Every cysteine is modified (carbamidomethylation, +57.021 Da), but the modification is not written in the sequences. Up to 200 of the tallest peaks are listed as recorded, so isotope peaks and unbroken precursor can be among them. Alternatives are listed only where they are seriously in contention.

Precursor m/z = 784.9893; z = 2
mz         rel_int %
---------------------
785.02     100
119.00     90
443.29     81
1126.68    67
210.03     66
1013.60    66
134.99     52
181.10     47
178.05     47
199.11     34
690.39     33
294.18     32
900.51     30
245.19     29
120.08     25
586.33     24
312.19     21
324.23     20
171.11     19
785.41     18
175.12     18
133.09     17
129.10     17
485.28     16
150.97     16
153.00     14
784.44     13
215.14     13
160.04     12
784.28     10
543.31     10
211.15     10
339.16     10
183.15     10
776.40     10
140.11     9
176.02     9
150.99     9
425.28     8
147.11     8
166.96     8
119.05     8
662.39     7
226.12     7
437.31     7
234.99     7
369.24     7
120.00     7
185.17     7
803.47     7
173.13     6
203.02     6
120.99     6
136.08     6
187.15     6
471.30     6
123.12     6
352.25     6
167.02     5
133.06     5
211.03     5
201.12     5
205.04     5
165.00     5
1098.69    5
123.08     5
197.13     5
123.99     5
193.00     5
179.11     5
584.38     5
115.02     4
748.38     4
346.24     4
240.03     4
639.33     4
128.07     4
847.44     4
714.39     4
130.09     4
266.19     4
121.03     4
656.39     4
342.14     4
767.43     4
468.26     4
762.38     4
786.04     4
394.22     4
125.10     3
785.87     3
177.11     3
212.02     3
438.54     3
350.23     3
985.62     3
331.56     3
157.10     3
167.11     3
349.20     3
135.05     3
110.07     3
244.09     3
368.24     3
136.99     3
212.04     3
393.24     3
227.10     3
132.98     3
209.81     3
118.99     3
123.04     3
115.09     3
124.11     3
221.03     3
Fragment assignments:
* 245.19 = y2
* 346.24 = y3
* 443.29 = y4
* 543.31 = b5
* 690.39 = b6
* 394.22 = b7^2
* 900.51 = b8
* 1013.60 = b9
* 1126.68 = b10
* 425.28 = y4-18
* 199.11 = b2-17
* 662.39 = a6
* 1098.69 = a10
* 294.18 = int(IPT-18)
* 312.19 = int(IPT)
* 324.23 = int(PIL)
* 437.31 = int(PILI)
* 471.30 = int(IFPI)
* 120.08 = F immonium
Peptide matches:
1. KSDVIFPILIPTLL (99%)
PTMs: none
Molecular formula: C77H129N15O19
Theoretical neutral mass: 1567.9589 Da
Precursor mass error: +3.3 ppm
Bonds covered: 8 of 13
Precursor neutral mass: 1567.964 Da

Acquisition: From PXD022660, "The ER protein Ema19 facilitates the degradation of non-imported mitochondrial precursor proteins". Organisms in this study: Chlamydomonas reinhardtii and Saccharomyces cerevisiae. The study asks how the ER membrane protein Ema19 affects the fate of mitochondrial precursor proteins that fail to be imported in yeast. Sample details: material: cell lysate; medium: full medium with 2% glucose; extract: GFP-Trap co-immunoprecipitation, on-bead tryptic digest. Digested with trypsin. The mass spectrometer was Q Exactive HF. Where isotope peaks gave a fragment's charge, it was converted to its singly charged m/z.